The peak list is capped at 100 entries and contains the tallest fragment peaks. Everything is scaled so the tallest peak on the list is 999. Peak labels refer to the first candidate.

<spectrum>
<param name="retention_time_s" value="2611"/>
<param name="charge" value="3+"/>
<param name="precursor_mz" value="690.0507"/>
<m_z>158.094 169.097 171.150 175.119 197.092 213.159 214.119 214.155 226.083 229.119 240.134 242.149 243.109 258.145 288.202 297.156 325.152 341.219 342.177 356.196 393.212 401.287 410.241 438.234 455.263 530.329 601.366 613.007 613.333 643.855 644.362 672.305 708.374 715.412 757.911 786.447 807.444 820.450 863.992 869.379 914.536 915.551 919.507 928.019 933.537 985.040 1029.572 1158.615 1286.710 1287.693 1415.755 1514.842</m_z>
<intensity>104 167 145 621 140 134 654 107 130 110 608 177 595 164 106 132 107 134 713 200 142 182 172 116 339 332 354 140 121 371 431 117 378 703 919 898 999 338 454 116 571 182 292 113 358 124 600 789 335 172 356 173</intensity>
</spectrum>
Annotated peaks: 158.094 (y1-NH3); 175.119 (y1); 197.092 (b2-NH3); 213.159 (LV internal); 214.119 (b2); 214.155 (QL-CO internal); 229.119 (VE internal); 240.134 (EK-H2O internal); 242.149 (QL internal); 243.109 (NQ internal); 258.145 (EK internal); 288.202 (y2); 325.152 (b3-NH3); 341.219 (QLV internal); 342.177 (b3); 356.196 (NQL internal); 401.287 (y3); 438.234 (b4-NH3); 455.263 (b4); 530.329 (y4); 601.366 (y5); 643.855 (y11++); 644.362 (y11++ isotope); 708.374 (y12++); 715.412 (y6); 757.911 (y13++); 786.447 (y7); 807.444 (y14++); 863.992 (y15++); 914.536 (y8); 919.507 (y16-NH3++); 928.019 (y16++); 985.040 (y17++); 1029.572 (y9); 1158.615 (y10); 1286.710 (y11); 1415.755 (y12)
Proposed peptide: VNQLVVEKEDKANAELLR (confident, 99%)
PTMs: none | Precursor mass error: -1.0 ppm | Share of listed intensity explained: 85% | Bond coverage: 17 of 17 | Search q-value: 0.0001 | Neutral mass: 2067.130 Da

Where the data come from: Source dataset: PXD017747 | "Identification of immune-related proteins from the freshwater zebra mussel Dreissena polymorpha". The sample was obtained from Dreissena polymorpha. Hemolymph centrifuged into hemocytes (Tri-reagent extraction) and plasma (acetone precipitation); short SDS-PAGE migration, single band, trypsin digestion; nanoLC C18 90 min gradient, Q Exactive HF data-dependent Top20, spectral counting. The proteins underwent trypsin digestion. The measurements were made on Q Exactive HF.